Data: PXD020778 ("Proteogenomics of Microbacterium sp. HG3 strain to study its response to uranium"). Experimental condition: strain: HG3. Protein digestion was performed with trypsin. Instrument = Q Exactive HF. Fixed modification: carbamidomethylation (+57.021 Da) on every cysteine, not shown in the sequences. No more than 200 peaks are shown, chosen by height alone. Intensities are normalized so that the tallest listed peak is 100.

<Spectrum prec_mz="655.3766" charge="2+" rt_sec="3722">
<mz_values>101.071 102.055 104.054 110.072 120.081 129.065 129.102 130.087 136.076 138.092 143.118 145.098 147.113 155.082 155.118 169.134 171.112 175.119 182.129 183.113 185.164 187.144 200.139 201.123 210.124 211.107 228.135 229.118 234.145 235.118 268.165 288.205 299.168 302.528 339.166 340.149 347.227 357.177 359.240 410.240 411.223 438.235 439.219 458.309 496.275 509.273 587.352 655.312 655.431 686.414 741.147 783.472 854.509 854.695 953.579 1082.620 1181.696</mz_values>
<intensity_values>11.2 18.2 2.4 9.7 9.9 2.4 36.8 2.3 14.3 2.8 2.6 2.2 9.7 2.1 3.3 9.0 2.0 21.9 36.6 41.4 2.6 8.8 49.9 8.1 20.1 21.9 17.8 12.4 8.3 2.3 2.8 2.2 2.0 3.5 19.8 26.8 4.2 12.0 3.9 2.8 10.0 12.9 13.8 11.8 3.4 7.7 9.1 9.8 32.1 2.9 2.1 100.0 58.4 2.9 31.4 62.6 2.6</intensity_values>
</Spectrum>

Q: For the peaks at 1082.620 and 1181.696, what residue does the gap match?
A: The step is 99.076; valine (V) has residue mass 99.068 and matches it.

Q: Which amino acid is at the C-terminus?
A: It is arginine (R).

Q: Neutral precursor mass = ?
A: The value is 1308.739 Da, the product of (m/z − 1.00728) and 2.

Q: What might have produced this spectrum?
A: QVEVAPVEVALR - secure

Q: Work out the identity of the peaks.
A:
* 175.119 = y1 +R
* 288.205 = y2 +L
* 359.240 = y3 +A
* 458.309 = y4 +V
* 587.352 = y5 +E
* 686.414 = y6 +V
* 783.472 = y7 +P
* 854.509 = y8 +A
* 953.579 = y9 +V
* 1082.620 = y10 +E
* 1181.696 = y11 +V
* 228.135 = b2 +QV
* 357.177 = b3 +E
* 210.124 = b2-H2O
* 211.107 = b2-NH3
* 339.166 = b3-H2O
* 340.149 = b3-NH3
* 438.235 = b4-H2O
* 439.219 = b4-NH3
* 509.273 = b5-H2O
* 101.071 = a1
* 200.139 = a2
* 143.118 = int. VA-CO
* 171.112 = int. VA
* 201.123 = int. VE-CO
* 229.118 = int. VE
* 268.165 = int. VAP
* 496.275 = int. PVEVA
* 102.055 = immonium E

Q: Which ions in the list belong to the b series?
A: b2 and b3.